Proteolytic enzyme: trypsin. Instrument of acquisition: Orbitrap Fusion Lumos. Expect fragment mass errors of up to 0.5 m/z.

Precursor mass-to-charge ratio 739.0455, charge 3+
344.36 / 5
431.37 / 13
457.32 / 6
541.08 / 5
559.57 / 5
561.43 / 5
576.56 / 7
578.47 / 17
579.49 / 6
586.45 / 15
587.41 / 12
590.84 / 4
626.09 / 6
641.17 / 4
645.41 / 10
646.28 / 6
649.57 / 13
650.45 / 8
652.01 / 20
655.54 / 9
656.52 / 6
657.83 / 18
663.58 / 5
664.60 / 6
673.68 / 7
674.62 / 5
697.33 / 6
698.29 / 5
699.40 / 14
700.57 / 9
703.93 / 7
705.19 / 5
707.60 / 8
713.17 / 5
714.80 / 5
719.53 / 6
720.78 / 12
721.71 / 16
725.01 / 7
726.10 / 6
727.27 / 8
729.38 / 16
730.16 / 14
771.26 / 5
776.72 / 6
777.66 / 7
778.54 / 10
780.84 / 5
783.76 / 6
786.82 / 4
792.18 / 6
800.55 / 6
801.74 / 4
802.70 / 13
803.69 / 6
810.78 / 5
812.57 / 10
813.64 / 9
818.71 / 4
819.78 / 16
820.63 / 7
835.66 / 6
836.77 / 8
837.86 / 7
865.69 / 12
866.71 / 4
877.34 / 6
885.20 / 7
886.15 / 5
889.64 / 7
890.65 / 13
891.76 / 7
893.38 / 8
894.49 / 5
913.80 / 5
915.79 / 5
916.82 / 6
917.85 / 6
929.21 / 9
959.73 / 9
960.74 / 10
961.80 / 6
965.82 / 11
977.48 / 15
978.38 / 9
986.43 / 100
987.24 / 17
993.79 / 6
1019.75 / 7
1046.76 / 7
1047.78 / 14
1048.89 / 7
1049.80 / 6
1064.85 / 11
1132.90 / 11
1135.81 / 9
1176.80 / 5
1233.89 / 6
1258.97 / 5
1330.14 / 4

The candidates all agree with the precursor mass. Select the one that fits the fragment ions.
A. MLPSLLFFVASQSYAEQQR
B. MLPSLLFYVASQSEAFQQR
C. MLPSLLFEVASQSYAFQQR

B: MLPSLLFYVASQSEAFQQR. For the b and y ions, the match counts are 8 for A, 18 for B and 10 for C.

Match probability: 0.99
Ions assigned: y3 at 431.37 | y4 at 578.47 | y5 at 649.57 | y6 at 778.54 | y7 at 865.69 | y8 at 993.79 | y9++ at 541.08 | y10++ at 576.56 | y11++ at 626.09 | y12++ at 707.60 | y17++ at 986.43 | b6 at 655.54 | b7 at 802.70 | b8 at 965.82 | b9 at 1064.85 | b10 at 1135.81 | b15++ at 819.78 | b16++ at 893.38 | y4 isotope at 579.49 | b7 isotope at 803.69 | y7 isotope at 866.71